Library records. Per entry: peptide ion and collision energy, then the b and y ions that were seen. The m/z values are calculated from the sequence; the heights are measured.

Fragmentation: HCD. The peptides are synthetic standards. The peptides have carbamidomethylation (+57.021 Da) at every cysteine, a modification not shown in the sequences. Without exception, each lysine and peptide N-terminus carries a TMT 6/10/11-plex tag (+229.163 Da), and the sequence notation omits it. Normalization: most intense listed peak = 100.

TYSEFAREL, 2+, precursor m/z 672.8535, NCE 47
'132.102' '14' "y1" / '331.218' '56' "b1" / '417.246' '11' "y3"
'488.283' '9' "y4" / '494.281' '39' "b2" / '542.785' '2' "b7(2+)"
'581.313' '53' "b3" / '635.351' '18' "y5" / '710.356' '100' "b4"
'764.394' '3' "y6" / '851.426' '7' "y7" / '857.424' '20' "b5"
'928.461' '8' "b6" / '1014.489' '6' "y8"

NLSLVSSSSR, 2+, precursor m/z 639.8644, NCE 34
'175.119' '77' "y1" / '262.151' '12' "y2" / '344.213' '100' "b1"
'349.183' '10' "y3" / '436.215' '9' "y4" / '457.297' '43' "b2"
'523.247' '23' "y5" / '544.329' '44' "b3" / '622.315' '23' "y6"
'657.413' '62' "b4" / '735.400' '12' "y7" / '756.482' '35' "b5"
'822.432' '32' "y8" / '843.514' '15' "b6" / '930.546' '6' "b7"
'935.516' '21' "y9" / '1017.578' '5' "b8" / '1104.610' '9' "b9"

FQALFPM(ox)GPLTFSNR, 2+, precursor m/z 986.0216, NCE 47
'175.119' '27' "y1" / '289.162' '10' "y2" / '376.194' '7' "y3"
'377.239' '68' "b1" / '505.297' '100' "b2" / '523.262' '17' "y4"
'576.334' '72' "b3" / '624.310' '4' "y5" / '689.418' '32' "b4"
'737.394' '1' "y6" / '834.447' '3' "y7" / '836.487' '12' "b5"
'891.468' '7' "y8"

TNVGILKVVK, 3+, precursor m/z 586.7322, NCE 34
'331.218' '37' "b1" / '376.276' '76' "y1" / '445.261' '24' "b2"
'466.339' '32' "y4(2+)" / '475.344' '54' "y2" / '522.881' '46' "y5(2+)"
'544.329' '32' "b3" / '574.413' '52' "y3" / '579.423' '21' "y6(2+)"
'592.892' '100' "b7(2+)" / '601.351' '25' "b4" / '607.934' '97' "y7(2+)"
'642.426' '59' "b8(2+)" / '657.468' '25' "y8(2+)" / '691.960' '41' "b9(2+)"
'714.489' '50' "y9(2+)" / '827.519' '10' "b6" / '931.670' '8' "y4"
'1044.755' '4' "y5" / '1214.860' '3' "y7"

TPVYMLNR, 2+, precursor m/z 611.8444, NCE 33
'175.119' '37' "y1" / '289.162' '4' "y2" / '331.218' '88' "b1"
'402.246' '4' "y3" / '446.739' '5' "y7(2+)" / '527.339' '17' "b3"
'533.286' '5' "y4" / '690.402' '32' "b4" / '696.350' '10' "y5"
'795.418' '4' "y6" / '821.443' '30' "b5" / '892.471' '100' "y7"
'934.527' '10' "b6" / '1048.570' '11' "b7"

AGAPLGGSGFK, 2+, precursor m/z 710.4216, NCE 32
'301.207' '25' "b1" / '358.229' '21' "b2" / '376.276' '23' "y1"
'429.266' '91' "b3" / '496.292' '12' "y8(2+)" / '523.344' '6' "y2"
'526.319' '3' "b4" / '531.811' '2' "y9(2+)" / '580.366' '8' "y3"
'639.403' '18' "b5" / '667.398' '10' "y4" / '724.419' '14' "y5"
'753.446' '5' "b7" / '781.441' '36' "y6" / '840.478' '7' "b8"
'894.525' '8' "y7" / '897.499' '5' "b9" / '991.577' '100' "y8"
'1044.568' '8' "b10" / '1062.615' '15' "y9" / '1119.636' '26' "y10"

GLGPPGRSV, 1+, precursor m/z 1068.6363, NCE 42
'205.118' '3' "y2" / '287.192' '92' "b1" / '400.276' '64' "b2"
'457.297' '100' "b3" / '515.294' '5' "y5" / '554.350' '16' "b4"
'612.346' '15' "y6" / '669.368' '8' "y7" / '708.424' '6' "b6"
'864.525' '4' "b7" / '951.557' '4' "b8"

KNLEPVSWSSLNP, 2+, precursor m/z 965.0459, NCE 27
'116.071' '1' "y1" / '230.114' '4' "y2" / '517.262' '1' "y5"
'570.363' '4' "b6(2+)" / '587.428' '1' "b1" / '613.879' '3' "b7(2+)"
'706.919' '7' "b8(2+)" / '750.435' '8' "b9(2+)" / '793.951' '22' "b10(2+)"
'850.493' '27' "b11(2+)" / '907.514' '100' "b12(2+)" / '943.598' '9' "b4"
'986.494' '1' "y9" / '1139.719' '4' "b6" / '1226.751' '2' "b7"
'1412.830' '1' "b8"

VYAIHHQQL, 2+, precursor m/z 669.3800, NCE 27
'260.160' '3' "y2" / '329.239' '6' "b1" / '388.219' '12' "y3"
'475.774' '20' "b6(2+)" / '492.302' '2' "b2" / '525.278' '32' "y4"
'539.803' '100' "b7(2+)" / '563.339' '4' "b3" / '603.833' '79' "b8(2+)"
'662.337' '10' "y5" / '676.423' '26' "b4" / '813.482' '37' "b5"
'950.541' '23' "b6" / '1009.521' '5' "y8" / '1078.599' '3' "b7"